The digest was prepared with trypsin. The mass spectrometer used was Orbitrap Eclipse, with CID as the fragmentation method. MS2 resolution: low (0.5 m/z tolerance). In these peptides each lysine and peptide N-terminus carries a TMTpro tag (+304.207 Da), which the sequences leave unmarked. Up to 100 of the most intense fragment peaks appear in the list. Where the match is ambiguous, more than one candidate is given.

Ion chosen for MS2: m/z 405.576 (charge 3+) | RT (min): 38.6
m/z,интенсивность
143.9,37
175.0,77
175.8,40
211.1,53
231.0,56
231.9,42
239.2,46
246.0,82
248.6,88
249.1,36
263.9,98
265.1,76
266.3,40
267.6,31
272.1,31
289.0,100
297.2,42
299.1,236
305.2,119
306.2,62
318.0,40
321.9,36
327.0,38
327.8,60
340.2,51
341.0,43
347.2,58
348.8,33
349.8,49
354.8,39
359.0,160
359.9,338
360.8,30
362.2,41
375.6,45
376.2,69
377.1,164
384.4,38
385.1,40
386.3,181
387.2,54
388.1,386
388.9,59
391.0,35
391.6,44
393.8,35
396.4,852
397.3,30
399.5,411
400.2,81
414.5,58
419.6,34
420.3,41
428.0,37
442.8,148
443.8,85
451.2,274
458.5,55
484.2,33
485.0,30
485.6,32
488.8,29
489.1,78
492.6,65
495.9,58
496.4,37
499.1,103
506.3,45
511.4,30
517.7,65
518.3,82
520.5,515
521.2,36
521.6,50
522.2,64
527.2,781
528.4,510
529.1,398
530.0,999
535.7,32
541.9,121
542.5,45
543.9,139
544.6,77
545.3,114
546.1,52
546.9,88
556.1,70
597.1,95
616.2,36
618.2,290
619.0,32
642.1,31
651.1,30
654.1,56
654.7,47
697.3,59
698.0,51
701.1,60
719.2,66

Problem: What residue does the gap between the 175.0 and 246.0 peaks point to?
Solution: They sit 71.0 apart, and that matches alanine (A) (residue mass 71.0).

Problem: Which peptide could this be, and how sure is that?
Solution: {"ALETHLAR": "90%"}

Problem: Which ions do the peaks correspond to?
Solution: 175.0 y1, 246.0 y2, 248.6 y4²⁺, 299.1 y5²⁺, 359.0 y3, 359.9 b4²⁺, 399.5 prec-H2O³⁺, 489.1 b2, 520.5 b7²⁺, 597.1 y5, 618.2 b3, 619.0 b3 isotope, 719.2 b4